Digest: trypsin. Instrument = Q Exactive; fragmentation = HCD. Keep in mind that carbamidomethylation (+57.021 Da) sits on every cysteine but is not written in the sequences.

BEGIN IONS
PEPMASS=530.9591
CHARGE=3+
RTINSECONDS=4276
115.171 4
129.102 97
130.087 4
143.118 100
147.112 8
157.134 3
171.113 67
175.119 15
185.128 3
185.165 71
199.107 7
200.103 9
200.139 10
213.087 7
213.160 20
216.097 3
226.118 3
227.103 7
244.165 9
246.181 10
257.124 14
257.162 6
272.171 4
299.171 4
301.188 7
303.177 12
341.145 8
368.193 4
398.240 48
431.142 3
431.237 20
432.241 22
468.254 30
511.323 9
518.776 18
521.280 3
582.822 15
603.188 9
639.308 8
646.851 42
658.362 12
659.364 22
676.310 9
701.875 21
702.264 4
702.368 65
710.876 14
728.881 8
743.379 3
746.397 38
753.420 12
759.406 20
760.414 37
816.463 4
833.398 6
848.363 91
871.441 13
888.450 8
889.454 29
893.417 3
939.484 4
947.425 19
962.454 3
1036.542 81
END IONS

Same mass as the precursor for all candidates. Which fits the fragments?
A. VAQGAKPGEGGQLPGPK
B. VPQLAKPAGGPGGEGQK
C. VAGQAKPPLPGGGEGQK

Choice A, VAQGAKPGEGGQLPGPK. b and y ions matched: 15 for A, 2 for B and 8 for C.

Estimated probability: 99%
Ion assignments: y1 at 147.11, y2 at 244.17, y3 at 301.19, y4 at 398.24, y5 at 511.32, y8 at 753.42, y10 at 939.48, y11 at 1036.54, y11²⁺ at 518.78, y12²⁺ at 582.82, y14²⁺ at 646.85, y15²⁺ at 710.88, y16²⁺ at 746.40, b2 at 171.11, b3 at 299.17, y1-H2O at 129.10, y1-NH3 at 130.09, y15-H2O²⁺ at 701.88, y15-NH3²⁺ at 702.37, a2 at 143.12, int(AQ) at 200.10, int(AK) at 200.14, int(AQG) at 257.12, int(GAK) at 257.16, int(PGEG) at 341.15